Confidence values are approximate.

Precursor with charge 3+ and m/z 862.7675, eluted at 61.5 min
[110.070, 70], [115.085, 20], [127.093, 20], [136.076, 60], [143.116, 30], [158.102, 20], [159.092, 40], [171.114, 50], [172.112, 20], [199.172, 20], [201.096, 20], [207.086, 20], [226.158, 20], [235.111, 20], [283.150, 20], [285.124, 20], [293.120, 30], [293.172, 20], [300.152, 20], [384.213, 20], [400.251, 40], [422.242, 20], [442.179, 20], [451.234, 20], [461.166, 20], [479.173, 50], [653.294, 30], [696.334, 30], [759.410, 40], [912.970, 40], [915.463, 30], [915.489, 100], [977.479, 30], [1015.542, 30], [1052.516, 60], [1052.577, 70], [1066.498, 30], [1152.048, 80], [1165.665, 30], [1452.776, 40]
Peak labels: y4+ at 400.25; y8+ at 759.41; y10+ at 915.49; y11+ at 1052.58; y12+ at 1165.67; y15+ at 1452.78; y17++ at 912.97; y18++ at 977.48; y21++ at 1152.05; b2+ at 171.11; y2-NH3++ at 115.09; a2+ at 143.12; YE internal at 293.12; EALH internal at 451.23; imm(H) at 110.07; imm(Y) at 136.08; imm(W) at 159.09
Leading candidate: LGIEGYEWWSEALHGVSNTGPGVK [0.90]
Monoisotopic mass: 2585.2551 Da | Share of listed intensity explained: 58% | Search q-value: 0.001 | Measured neutral mass: 2585.281 Da

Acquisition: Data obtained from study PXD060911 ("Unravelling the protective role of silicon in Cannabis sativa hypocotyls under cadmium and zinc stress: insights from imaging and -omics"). The biological material was derived from Cannabis sativa. The peptides result from digestion with trypsin. The fragmentation method was CID, and the measurements were made on TripleTOF 6600.